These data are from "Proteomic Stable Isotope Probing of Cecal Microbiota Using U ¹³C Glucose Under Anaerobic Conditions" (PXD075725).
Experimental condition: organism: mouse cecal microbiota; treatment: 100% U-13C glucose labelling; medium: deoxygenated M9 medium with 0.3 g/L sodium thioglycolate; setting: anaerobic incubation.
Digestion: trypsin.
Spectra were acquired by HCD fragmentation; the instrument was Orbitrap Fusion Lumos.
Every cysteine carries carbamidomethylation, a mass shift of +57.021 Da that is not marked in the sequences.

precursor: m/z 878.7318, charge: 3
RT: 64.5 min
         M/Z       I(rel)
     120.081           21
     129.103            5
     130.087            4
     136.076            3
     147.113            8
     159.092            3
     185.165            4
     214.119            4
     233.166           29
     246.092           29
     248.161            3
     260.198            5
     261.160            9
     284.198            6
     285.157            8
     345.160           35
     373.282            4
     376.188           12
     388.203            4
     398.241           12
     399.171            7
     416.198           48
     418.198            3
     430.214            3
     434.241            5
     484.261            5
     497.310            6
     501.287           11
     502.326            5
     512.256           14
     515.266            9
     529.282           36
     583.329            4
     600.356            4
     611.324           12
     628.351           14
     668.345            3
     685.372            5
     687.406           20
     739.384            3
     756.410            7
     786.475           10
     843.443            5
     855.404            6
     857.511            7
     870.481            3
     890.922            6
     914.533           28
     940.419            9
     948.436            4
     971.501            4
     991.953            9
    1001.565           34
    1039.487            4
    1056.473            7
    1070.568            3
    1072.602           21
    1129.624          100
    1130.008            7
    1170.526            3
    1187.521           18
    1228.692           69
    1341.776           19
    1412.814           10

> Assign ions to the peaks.
120.081: immonium F; 129.103: y1-H2O; 130.087: y1-NH3; 136.076: immonium Y; 147.113: y1; 159.092: immonium W; 233.166: a2; 248.161: y2; 261.160: b2; 376.188: b3; 434.241: y3; 855.404: y14^2; 890.922: y15^2; 940.419: y7; 948.436: y16^2; 991.953: y17^2; 1039.487: y8; 1056.473: y18^2; 1130.008: y19^2; 1170.526: y9; 1187.521: y20^2

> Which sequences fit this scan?
FLDFESDAPNKAEMVNNYDWTK (prob. 99%)
Likely interfering peptide: MNVAIVGASGAVGQELLK, 2+, precursor 878.98. Ions: 246.092: b2; 260.198: y2; 345.160: b3; 373.282: y3; 416.198: b4; 502.326: y4; 529.282: b5; 628.351: b6; 685.372: b7; 687.406: y6; 756.410: b8; 786.475: y7; 843.443: b9; 857.511: y8; 914.533: y9; 971.501: b11; 1001.565: y10; 1070.568: b12; 1072.602: y11; 1129.624: y12; 1228.692: y13; 1341.776: y14; 1412.814: y15